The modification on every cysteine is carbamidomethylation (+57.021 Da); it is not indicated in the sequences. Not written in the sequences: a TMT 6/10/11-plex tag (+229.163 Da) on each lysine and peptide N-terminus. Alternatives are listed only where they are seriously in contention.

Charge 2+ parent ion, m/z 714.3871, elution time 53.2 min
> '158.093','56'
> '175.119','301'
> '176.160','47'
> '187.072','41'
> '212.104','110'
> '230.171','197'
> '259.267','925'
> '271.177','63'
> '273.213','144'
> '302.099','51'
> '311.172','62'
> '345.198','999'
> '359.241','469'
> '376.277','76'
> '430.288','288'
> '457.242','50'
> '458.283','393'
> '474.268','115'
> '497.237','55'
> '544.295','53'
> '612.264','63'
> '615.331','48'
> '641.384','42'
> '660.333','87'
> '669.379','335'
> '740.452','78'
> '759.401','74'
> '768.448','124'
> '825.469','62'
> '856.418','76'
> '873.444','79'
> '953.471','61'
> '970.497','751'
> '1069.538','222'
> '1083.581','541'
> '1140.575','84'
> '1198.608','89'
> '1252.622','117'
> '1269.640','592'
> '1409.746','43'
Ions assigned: 175.119 -> y1, 359.241 -> y3, 474.268 -> y4, 660.333 -> y6, 759.401 -> y7, 873.444 -> y8, 970.497 -> y9, 1083.581 -> y10, 345.198 -> b1, 458.283 -> b2, 669.379 -> b4, 768.448 -> b5, 825.469 -> b6, 1069.538 -> b8, 1140.575 -> b9, 158.093 -> y1-NH3, 271.177 -> y2-NH3, 457.242 -> y4-NH3, 856.418 -> y8-NH3, 953.471 -> y9-NH3, 430.288 -> a2, 641.384 -> a4, 740.452 -> a5, 187.072 -> internal-GE, 212.104 -> internal-PN, 302.099 -> internal-GED, 311.172 -> internal-PNV, 497.237 -> internal-PNVGE, 612.264 -> internal-PNVGED, 230.171 -> tag ion
Proposed sequence: DIPNVGEDALR (prob. 0.99)
Modified residues: only the fixed ones | Elemental formula: C58[13C]4H103N16[15N]O21 | Error: -1.6 ppm | Bonds covered: 10 of 10 | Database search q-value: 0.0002 | Protein: DNA-directed RNA polymerase subunit beta (rpoB, P37870) | Protein positions: 812-822 | Species: Bacillus subtilis | Residues whose order the peaks leave open: none

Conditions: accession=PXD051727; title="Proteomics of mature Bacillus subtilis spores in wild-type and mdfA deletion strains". Source organism: Bacillus subtilis PY79. Conditions of this sample: strain: PY79; material: mature spores; extract: high pH reversed-phase peptide fraction; fraction: 1. Enzymatic digestion was performed using trypsin. Acquisition was done on Orbitrap Fusion.